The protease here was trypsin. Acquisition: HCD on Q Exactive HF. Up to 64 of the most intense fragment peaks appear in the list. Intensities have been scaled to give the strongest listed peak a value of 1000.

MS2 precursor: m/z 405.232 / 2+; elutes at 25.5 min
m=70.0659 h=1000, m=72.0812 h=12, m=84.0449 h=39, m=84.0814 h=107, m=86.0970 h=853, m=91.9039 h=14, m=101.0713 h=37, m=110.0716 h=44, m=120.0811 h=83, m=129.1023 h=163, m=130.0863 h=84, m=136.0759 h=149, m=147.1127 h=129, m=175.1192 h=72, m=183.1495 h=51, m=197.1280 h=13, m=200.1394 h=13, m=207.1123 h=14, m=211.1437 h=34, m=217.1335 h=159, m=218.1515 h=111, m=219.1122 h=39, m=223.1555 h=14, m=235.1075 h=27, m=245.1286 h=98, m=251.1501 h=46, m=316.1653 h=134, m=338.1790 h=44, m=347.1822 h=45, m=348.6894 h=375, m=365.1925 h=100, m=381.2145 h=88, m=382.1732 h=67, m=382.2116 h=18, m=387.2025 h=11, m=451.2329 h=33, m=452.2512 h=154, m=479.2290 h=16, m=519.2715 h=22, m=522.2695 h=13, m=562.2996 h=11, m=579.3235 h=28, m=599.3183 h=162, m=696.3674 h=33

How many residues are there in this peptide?
Peptide length = 7 residues.

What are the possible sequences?
LPFAYAK
Estimated confidence: 0.99

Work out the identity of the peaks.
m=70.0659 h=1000 [imm P], m=72.0812 h=12 [unassigned], m=84.0449 h=39 [unassigned], m=84.0814 h=107 [imm K-NH3], m=86.0970 h=853 [imm L/I], m=91.9039 h=14 [unassigned], m=101.0713 h=37 [unassigned], m=110.0716 h=44 [unassigned], m=120.0811 h=83 [imm F], m=129.1023 h=163 [y(1)-H2O], m=130.0863 h=84 [y(1)-NH3], m=136.0759 h=149 [imm Y], m=147.1127 h=129 [y(1)], m=175.1192 h=72 [unassigned], m=183.1495 h=51 [a(2)], m=197.1280 h=13 [unassigned], m=200.1394 h=13 [y(2)-H2O], m=207.1123 h=14 [internal AY-CO], m=211.1437 h=34 [b(2)], m=217.1335 h=159 [internal PF-CO], m=218.1515 h=111 [y(2)], m=219.1122 h=39 [internal FA], m=223.1555 h=14 [unassigned], m=235.1075 h=27 [internal AY], m=245.1286 h=98 [internal PF], m=251.1501 h=46 [unassigned], m=316.1653 h=134 [internal PFA], m=338.1790 h=44 [unassigned], m=347.1822 h=45 [unassigned], m=348.6894 h=375 [y(6)(2+)], m=365.1925 h=100 [unassigned], m=381.2145 h=88 [y(3)], m=382.1732 h=67 [internal FAY], m=382.2116 h=18 [unassigned], m=387.2025 h=11 [unassigned], m=451.2329 h=33 [unassigned], m=452.2512 h=154 [y(4)], m=479.2290 h=16 [internal PFAY], m=519.2715 h=22 [unassigned], m=522.2695 h=13 [unassigned], m=562.2996 h=11 [unassigned], m=579.3235 h=28 [unassigned], m=599.3183 h=162 [y(5)], m=696.3674 h=33 [y(6)]

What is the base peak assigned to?
It is imm P at m/z 70.0659: the immonium ion of proline.

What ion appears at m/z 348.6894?
m/z 348.6894 is due to y(6)(2+), that is, the last 6 residues (PFAYAK), charge 2+.

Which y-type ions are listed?
y1, y2, y3, y4, y5 and y6.